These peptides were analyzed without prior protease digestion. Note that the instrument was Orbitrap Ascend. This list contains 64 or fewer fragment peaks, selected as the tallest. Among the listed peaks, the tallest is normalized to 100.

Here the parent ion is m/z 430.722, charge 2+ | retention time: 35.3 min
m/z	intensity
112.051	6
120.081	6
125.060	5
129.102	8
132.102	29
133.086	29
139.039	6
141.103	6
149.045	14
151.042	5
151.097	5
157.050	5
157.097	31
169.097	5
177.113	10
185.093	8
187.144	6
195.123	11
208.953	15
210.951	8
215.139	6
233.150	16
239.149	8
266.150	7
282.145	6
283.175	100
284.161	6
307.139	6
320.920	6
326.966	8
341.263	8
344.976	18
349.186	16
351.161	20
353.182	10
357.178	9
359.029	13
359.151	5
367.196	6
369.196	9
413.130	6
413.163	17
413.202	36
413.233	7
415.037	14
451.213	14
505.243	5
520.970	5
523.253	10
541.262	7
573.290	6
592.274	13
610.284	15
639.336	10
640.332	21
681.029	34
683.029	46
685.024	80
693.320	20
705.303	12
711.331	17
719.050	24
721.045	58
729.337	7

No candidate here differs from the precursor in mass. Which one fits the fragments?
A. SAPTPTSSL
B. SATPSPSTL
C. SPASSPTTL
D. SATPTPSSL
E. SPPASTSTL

Candidate E.

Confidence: confident, 99%
Assignments:
132.102 y1
157.097 a2
185.093 b2
215.139 y2-H2O
233.150 y2
282.145 b3
353.182 b4
523.253 b6-H2O
541.262 b6
610.284 b7-H2O
711.331 b8-H2O
729.337 b8